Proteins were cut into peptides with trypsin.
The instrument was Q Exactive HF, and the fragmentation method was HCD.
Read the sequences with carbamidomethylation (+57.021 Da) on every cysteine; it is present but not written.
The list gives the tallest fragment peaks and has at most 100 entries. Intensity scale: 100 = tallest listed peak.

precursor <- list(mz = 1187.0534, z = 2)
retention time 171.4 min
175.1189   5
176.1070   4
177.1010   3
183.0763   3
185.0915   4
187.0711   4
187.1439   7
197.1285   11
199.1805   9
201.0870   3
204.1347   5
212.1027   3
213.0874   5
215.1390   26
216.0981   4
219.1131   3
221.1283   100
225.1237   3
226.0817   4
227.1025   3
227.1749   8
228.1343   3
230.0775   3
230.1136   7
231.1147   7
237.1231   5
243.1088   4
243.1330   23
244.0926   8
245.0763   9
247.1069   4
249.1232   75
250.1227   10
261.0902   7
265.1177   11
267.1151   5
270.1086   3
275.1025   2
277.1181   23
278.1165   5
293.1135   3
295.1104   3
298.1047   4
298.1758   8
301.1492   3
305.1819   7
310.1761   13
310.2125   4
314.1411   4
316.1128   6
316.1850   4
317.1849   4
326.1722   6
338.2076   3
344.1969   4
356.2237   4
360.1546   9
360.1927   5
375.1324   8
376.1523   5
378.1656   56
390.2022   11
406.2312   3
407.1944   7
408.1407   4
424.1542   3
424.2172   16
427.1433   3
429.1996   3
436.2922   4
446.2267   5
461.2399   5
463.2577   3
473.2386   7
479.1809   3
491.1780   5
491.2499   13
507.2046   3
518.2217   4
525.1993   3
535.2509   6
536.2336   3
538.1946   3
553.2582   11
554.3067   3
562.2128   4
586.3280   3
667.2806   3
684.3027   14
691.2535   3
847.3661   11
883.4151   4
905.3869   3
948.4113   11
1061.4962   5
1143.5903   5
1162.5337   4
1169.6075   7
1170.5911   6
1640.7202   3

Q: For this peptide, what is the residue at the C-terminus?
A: Lysine (K)

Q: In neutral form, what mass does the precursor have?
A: Taking the proton mass 1.00728 off the m/z and then multiplying by 2 gives 2372.092 Da.

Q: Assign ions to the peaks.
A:
310.1761 y2
424.2172 y3
553.2582 y4
684.3027 y5
847.3661 y6
948.4113 y7
1061.4962 y8
1162.5337 y9
1640.7202 y13
249.1232 b2
378.1656 b3
491.2499 b4
407.1944 y3-NH3
535.2509 y4-H2O
536.2336 y4-NH3
667.2806 y5-NH3
231.1147 b2-H2O
360.1546 b3-H2O
473.2386 b4-H2O
586.3280 b5-H2O
221.1283 a2
463.2577 a4
183.0763 int(EA-H2O)
187.0711 int(AD)
187.1439 int(TL-CO)
197.1285 int(TL-H2O)
199.1805 int(LL-CO)
201.0870 int(EA)
215.1390 int(TL)
216.0981 int(EN-CO)
225.1237 int(EL-H2O)
226.0817 int(EN-H2O)
227.1749 int(LL)
237.1231 int(YT-CO)
243.1330 int(EL)
244.0926 int(EN)
245.0763 int(DE)
247.1069 int(YT-H2O)
261.0902 int(ME)
265.1177 int(YT)
267.1151 int(YM-CO)
275.1025 int(EY-H2O)
277.1181 int(FE)
293.1135 int(EY)
295.1104 int(YM)
298.1047 int(EAD-H2O)
298.1758 int(TLT-H2O)
316.1128 int(EAD)
316.1850 int(TLT)
375.1324 int(MEN)
390.2022 int(FEL)
408.1407 int(DEY)
424.1542 int(YME)
429.1996 int(LEAD)
525.1993 int(TYME)
538.1946 int(YMEN)

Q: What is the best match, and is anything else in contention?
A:
  TFELLEADEYTLTYMENYK (high, 99%)

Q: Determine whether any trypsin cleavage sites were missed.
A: No, none.

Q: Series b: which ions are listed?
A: b2, b3 and b4.